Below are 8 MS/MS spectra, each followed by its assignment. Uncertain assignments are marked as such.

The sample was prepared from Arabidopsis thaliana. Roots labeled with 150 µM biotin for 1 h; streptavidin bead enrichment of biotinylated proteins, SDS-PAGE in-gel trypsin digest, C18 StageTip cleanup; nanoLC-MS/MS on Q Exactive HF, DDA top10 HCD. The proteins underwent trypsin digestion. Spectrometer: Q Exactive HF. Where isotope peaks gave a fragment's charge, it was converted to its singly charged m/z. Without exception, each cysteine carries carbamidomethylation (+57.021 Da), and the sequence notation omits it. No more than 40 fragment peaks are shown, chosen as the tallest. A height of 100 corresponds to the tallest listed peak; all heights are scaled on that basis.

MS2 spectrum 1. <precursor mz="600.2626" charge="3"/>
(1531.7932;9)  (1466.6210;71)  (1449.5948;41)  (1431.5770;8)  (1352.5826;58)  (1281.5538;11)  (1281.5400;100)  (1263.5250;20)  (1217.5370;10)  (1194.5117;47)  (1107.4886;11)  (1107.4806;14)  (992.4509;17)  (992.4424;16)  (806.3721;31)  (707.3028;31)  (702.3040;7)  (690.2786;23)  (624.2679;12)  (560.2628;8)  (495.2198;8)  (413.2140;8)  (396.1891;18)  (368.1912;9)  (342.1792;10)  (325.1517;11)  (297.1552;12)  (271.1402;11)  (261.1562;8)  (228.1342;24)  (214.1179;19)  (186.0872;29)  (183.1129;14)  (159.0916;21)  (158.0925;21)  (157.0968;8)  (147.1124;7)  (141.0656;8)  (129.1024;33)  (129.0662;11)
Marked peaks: none made
Peptide: not identified

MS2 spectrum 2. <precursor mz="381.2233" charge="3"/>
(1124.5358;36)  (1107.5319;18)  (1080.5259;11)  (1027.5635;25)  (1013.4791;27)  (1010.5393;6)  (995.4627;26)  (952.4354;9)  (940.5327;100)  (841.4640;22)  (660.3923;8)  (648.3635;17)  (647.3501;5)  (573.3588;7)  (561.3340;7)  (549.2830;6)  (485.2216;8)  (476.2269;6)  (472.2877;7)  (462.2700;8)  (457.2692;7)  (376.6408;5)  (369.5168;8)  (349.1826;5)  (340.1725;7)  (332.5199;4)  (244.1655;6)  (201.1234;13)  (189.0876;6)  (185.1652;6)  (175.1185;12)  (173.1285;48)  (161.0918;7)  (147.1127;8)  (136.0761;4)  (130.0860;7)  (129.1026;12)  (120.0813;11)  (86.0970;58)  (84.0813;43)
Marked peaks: none made
Peptide: no reliable match

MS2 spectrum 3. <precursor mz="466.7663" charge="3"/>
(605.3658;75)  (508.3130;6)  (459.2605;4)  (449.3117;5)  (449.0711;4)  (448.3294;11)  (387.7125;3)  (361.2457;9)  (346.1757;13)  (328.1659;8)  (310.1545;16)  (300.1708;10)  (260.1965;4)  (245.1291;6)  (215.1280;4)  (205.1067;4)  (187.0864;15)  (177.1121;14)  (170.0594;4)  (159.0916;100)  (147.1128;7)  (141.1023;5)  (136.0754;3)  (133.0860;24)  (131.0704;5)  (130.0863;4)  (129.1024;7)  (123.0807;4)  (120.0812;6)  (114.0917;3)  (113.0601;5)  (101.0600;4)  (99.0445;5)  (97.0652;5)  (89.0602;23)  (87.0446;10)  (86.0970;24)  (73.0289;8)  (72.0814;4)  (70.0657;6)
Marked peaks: none made
Peptide: unidentified

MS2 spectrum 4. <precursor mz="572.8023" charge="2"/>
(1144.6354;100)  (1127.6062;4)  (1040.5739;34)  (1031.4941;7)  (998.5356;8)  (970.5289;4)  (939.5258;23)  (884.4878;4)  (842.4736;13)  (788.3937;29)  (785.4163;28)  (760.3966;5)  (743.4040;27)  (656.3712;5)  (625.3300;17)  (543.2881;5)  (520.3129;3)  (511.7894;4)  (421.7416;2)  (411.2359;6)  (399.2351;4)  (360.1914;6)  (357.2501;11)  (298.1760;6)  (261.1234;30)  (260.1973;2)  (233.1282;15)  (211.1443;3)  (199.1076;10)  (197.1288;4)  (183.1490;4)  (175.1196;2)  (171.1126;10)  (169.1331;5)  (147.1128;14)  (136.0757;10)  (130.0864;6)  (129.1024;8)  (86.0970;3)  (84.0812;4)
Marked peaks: none made
Peptide: no peptide assigned

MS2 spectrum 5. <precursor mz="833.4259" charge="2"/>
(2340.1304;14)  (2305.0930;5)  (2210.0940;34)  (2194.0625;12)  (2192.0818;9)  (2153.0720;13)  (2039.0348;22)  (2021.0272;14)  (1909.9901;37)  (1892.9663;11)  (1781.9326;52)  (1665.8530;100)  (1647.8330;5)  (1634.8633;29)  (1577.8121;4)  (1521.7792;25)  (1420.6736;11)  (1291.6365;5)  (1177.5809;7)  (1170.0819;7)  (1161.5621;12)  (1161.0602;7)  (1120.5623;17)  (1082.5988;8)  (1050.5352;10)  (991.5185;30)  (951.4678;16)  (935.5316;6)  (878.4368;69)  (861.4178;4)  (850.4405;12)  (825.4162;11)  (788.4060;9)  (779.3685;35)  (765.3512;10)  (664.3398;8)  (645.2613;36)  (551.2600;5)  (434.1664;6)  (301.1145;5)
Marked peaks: none made
Peptide: none found

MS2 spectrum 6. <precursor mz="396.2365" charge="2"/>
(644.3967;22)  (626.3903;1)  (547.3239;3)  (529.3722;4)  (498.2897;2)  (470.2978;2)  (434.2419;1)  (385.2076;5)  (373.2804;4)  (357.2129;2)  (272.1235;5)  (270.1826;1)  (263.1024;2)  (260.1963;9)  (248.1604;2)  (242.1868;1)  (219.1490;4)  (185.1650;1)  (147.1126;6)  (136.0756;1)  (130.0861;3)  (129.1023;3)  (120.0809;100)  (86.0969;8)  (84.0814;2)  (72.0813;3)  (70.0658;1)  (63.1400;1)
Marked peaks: none made
Peptide: unknown

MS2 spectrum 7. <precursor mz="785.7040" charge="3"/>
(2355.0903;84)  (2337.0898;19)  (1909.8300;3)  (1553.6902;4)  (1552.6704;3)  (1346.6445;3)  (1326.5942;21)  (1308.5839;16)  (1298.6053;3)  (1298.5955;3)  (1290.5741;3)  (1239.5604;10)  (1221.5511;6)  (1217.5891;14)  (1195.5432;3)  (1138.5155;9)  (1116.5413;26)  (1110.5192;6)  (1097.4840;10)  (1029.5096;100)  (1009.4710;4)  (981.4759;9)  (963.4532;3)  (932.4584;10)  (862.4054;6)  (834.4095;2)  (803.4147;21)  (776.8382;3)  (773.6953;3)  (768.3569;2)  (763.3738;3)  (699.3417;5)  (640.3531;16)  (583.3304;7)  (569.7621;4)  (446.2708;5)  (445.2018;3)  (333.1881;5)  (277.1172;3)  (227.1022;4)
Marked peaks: none made
Peptide: no confident match

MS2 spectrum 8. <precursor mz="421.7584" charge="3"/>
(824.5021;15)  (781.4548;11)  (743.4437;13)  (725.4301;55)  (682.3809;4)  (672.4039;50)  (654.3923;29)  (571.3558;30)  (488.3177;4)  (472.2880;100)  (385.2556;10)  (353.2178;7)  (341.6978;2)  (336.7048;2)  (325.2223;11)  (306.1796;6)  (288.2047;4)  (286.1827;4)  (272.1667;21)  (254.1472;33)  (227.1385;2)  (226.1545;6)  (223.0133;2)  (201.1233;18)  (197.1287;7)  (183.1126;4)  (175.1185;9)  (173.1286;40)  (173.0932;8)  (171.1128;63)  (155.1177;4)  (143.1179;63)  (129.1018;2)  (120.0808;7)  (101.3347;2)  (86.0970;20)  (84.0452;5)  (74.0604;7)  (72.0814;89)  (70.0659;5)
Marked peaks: none made
Peptide: unassigned